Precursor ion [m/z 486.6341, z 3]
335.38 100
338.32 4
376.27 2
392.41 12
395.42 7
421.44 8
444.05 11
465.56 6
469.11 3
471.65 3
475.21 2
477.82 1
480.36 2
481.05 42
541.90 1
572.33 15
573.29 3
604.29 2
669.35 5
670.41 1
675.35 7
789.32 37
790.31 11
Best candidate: [+229.1629]-LNFANPPVK[+229.1629], probability 99%
Modified residues: a TMT 6/10/11-plex tag on the N-terminus and a TMT 6/10/11-plex tag on K9
Chemical formula: C63[13C]8H114N14[15N]2O16
Precursor mass error: -0.2 ppm
Explained intensity: 74%
Order not fixed by the main ion series: L1-F3
Peak annotations: y(4) 2+ at 335.38 | b(4) 2+ at 338.32 | y(1) at 376.27 | y(5) 2+ at 392.41 | b(6) 2+ at 444.05 | y(2) at 475.21 | y(3) at 572.33 | y(3) M+1 at 573.29 | b(3) at 604.29 | y(4) at 669.35 | y(4) M+1 at 670.41 | b(4) at 675.35 | b(5) at 789.32 | b(5) M+1 at 790.31

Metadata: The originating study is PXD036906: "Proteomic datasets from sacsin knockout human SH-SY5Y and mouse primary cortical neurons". The sample originates from Mus musculus. The digestion used trypsin. Fragment ions were generated by CID. Fragment tolerance: 0.5 m/z.